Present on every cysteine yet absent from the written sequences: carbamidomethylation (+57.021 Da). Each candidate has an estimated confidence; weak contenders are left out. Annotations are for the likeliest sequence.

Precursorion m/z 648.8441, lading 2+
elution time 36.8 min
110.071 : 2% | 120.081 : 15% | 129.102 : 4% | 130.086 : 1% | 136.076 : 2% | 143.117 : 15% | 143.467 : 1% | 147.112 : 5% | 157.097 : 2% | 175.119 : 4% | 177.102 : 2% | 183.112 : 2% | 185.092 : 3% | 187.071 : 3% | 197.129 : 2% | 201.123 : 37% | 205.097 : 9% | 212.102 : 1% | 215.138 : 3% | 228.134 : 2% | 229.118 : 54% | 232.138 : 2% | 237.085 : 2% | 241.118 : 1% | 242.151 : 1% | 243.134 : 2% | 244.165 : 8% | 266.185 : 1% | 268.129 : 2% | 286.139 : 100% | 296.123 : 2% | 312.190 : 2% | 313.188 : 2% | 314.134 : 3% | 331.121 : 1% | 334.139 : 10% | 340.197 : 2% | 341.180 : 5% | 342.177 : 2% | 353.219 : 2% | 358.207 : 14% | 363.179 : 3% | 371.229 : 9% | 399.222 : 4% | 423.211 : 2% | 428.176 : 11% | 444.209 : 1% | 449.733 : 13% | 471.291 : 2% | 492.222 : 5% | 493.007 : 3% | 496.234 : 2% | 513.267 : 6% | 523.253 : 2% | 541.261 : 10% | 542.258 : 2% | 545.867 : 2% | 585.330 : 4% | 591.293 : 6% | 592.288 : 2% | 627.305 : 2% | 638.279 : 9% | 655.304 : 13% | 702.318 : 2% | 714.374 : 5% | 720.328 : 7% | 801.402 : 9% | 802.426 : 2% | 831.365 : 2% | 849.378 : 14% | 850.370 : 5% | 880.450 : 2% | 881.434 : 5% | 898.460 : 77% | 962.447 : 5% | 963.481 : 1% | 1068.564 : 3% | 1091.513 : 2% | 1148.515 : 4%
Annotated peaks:
m/z 147.112: y1 +K
m/z 244.165: y2 +P
m/z 358.207: y3 +N
m/z 471.291: y4 +I
m/z 585.330: y5 +N
m/z 714.374: y6 +E
m/z 801.402: y7 +S
m/z 898.460: y8 +P
m/z 449.733: y8 2+
m/z 1068.564: y10 +GI
m/z 229.118: b2 +DL
m/z 286.139: b3 +G
m/z 399.222: b4 +I
m/z 129.102: y1-H2O
m/z 130.086: y1-NH3
m/z 340.197: y3-H2O
m/z 341.180: y3-NH3
m/z 880.450: y8-H2O
m/z 881.434: y8-NH3
m/z 268.129: b3-H2O
m/z 201.123: a2
m/z 371.229: a4
m/z 157.097: int(PS-CO)
m/z 185.092: int(PS)
m/z 212.102: int(NP)
m/z 228.134: int(NI)
m/z 296.123: int(PSE-H2O)
m/z 314.134: int(PSE)
m/z 331.121: int(SEN)
m/z 342.177: int(NIN)
m/z 428.176: int(PSEN)
m/z 444.209: int(SENI)
m/z 541.261: int(PSENI)
m/z 655.304: int(PSENIN)
What it could be: {"DLGIPSENINPK": "very strong"}
Mods: none | Elemental formula: C56H93N15O20 | Precursor error: +1.2 ppm | Matched intensity: 71% | Bond coverage: 10 of 11 | Precursor neutral mass: 1295.674 Da | Order not shown by the fragments: D1-L2

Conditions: Proteolysis was carried out with trypsin. The spectra come from Q Exactive, and fragmentation was by HCD.